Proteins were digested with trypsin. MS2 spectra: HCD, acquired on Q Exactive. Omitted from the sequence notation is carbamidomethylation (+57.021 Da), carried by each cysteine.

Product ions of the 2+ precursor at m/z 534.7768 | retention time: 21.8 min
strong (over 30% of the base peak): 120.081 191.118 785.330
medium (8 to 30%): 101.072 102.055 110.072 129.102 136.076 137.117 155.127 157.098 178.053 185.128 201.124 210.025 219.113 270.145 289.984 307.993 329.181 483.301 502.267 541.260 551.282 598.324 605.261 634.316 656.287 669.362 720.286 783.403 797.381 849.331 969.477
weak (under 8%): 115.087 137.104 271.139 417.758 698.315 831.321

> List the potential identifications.
VGENADSQIK[Label:13C(6)15N(2)]
Estimated confidence: 99%

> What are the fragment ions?
101.072	Q immonium
102.055	E immonium
129.102	a2
137.117	y1-H2O
155.127	y1
157.098	b2
483.301	y4
598.324	y5
669.362	y6
783.403	y7
969.477	y9

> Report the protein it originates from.
Histone H1.0 (H1-0, P07305, Homo sapiens), residues 60 to 69.

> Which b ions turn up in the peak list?
b2.

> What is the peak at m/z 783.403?
For m/z 783.403, the assignment is y7: the last 7 residues (NADSQIK), charge 1+.